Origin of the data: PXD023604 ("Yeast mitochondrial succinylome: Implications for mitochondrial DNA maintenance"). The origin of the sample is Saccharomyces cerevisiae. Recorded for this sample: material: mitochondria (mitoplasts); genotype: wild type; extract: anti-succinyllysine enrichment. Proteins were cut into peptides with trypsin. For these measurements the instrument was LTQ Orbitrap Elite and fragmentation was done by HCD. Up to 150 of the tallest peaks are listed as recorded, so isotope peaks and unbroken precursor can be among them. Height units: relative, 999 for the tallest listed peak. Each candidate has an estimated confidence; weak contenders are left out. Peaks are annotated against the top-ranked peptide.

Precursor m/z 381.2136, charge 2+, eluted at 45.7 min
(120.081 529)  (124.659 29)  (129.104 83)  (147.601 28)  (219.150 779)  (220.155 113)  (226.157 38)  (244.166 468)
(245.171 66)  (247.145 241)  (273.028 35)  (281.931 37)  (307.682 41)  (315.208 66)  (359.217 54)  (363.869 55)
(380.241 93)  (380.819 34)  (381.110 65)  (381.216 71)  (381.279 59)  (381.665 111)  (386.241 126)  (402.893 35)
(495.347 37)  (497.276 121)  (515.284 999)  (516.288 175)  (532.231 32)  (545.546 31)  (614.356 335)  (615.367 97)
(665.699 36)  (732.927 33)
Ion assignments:
* 244.166 = y2
* 386.241 = y4
* 515.284 = y5
* 614.356 = y6
* 307.682 = y6++
* 247.145 = b2
* 129.104 = y1-H2O
* 226.157 = y2-H2O
* 497.276 = y5-H2O
* 219.150 = a2
* 381.216 = p++
* 120.081 = immonium F
* 220.155 = a2 13C
* 245.171 = y2 13C
* 516.288 = y5 13C
Proposed sequence: FVEAAPK
Confidence: 99%
Chemical formula: C36H56N8O10
Calculated mass: 760.4119 Da
Cleavages seen: 4 of 6
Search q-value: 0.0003
Protein: Large ribosomal subunit protein bL12m (MNP1, P53163)
Organism: Saccharomyces cerevisiae
Measured neutral mass: 760.413 Da
Residues the ladder does not order: P6-K7